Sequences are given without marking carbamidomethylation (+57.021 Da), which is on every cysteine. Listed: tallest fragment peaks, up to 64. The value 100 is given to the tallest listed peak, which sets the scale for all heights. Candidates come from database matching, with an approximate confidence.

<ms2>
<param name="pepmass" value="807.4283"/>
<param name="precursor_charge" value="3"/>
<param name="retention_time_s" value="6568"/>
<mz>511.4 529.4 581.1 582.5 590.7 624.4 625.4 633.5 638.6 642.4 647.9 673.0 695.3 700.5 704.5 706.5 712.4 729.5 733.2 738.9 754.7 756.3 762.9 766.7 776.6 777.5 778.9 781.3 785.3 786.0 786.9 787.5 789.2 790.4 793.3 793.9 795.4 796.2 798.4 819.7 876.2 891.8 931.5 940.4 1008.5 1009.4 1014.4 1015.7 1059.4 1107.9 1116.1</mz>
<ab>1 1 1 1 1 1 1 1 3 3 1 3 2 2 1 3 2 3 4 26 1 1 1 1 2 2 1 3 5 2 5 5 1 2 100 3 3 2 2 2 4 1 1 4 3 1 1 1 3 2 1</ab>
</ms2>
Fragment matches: 876.2 y16++; 1008.5 y18++; 1059.4 y19++; 1107.9 y20++; 738.9 y20+++
Peptide: [Carbamyl]-YPTHQIITELHRLAAGNVSEK, 35%
Precursor neutral mass: 2419.263 Da

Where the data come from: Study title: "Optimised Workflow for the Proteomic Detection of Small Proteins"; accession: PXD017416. Biological source: Bacillus subtilis subsp. subtilis str. 168. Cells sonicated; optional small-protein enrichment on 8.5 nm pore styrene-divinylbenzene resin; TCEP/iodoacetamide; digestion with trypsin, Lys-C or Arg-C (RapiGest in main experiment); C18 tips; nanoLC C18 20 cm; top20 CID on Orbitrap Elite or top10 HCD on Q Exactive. Sample details: strain: 168 trp+; material: cells; extract: Lys-C digest; method: LTQ Orbitrap Elite, CID. The sample was digested using trypsin. Fragmentation method: CID. Fragment tolerance: 0.5 m/z.